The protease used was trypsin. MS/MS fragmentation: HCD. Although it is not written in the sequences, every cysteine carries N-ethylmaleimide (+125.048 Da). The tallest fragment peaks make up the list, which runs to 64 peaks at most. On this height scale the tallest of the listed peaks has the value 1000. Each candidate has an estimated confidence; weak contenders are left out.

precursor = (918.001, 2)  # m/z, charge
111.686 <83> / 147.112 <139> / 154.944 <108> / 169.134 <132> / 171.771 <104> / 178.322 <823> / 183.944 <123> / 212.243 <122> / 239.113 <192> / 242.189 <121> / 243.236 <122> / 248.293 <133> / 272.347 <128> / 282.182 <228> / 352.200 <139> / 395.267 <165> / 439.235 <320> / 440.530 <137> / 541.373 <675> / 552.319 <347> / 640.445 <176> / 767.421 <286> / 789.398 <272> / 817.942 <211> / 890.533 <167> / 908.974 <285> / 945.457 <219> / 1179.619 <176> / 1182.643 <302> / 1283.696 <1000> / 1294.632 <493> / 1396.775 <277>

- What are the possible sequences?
  TVTHLTYESYVPLALK
ID confidence: 0.99

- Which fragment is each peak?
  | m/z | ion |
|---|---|
| 147.112 | y1 |
| 239.113 | int TH |
| 242.189 | y2-H2O |
| 282.182 | int PLA |
| 352.200 | int THL |
| 395.267 | int PLAL |
| 439.235 | b4 |
| 541.373 | y5 |
| 552.319 | b5 |
| 640.445 | y6 |
| 767.421 | y13^2 |
| 817.942 | y14^2 |
| 890.533 | y8 |
| 945.457 | b8 |
| 1182.643 | y10 |
| 1283.696 | y11 |
| 1294.632 | b11 |
| 1396.775 | y12 |

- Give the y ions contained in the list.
  y1, y5, y6, y8, y10, y11, y12, y13 and y14.

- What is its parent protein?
  Uncharacterized protein (AAT19DRAFT_12718, A0A2T0AH48, Rhodotorula toruloides), residues 104 to 119 (shared; other genes: 3).